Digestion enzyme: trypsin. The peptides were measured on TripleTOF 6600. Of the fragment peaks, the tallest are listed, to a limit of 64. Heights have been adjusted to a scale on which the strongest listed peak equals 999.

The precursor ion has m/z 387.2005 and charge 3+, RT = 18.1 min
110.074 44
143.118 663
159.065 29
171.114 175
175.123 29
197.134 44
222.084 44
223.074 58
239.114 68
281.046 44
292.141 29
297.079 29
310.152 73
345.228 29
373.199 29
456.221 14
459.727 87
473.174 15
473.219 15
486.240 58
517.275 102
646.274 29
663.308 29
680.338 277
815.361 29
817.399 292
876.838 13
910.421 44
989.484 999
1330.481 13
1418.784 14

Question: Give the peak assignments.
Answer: a2 = 143.12, b2 = 171.11, int TH = 239.11, int ATH-H2O = 292.14, int ATH = 310.15, y3 = 345.23, y8++ = 459.73, int ATHY = 473.22, y9-H2O++ = 486.24, y5 = 517.28, y6-NH3 = 663.31, y6 = 680.34, y7 = 817.40, y9 = 989.48

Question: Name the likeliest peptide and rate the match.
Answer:
* GIATHYGDAVR (0.99)

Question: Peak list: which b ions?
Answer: b2.